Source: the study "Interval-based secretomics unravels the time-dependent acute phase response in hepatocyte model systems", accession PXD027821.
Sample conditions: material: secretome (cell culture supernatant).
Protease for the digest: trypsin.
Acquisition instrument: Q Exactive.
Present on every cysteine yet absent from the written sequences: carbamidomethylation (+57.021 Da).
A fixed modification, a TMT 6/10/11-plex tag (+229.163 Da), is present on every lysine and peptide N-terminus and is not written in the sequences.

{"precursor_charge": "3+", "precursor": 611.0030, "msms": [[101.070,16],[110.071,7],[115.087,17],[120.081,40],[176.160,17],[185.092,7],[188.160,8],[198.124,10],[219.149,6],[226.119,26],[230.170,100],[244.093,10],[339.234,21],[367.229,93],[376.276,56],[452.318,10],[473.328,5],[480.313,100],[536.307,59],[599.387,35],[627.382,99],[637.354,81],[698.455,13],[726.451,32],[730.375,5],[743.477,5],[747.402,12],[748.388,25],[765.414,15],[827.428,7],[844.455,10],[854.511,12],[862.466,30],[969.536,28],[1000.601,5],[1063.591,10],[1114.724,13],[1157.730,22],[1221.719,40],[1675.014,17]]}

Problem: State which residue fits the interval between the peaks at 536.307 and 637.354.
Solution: The observed gap, 101.047, agrees with the residue mass of threonine (T), 101.048.

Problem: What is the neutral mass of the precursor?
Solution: M = (m/z − 1.00728) × 3 = 1829.987 Da.

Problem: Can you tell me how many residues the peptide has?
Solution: Residue count: 11.

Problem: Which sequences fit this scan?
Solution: HLFVQDPQTCK
Chance of being right: 99%
Other candidates: nothing close

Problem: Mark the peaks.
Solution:
- 376.276: y1
- 536.307: y2
- 637.354: y3
- 765.414: y4
- 862.466: y5
- 367.229: b1
- 480.313: b2
- 627.382: b3
- 726.451: b4
- 854.511: b5
- 969.536: b6
- 747.402: y4-H2O
- 748.388: y4-NH3
- 844.455: y5-H2O
- 339.234: a1
- 452.318: a2
- 599.387: a3
- 698.455: a4
- 198.124: int(PQ-CO)
- 226.119: int(PQ)
- 244.093: int(QD)
- 101.070: imm. Q
- 110.071: imm. H
- 120.081: imm. F
- 230.170: intact tag

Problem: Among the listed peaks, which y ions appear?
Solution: y1, y2, y3, y4 and y5.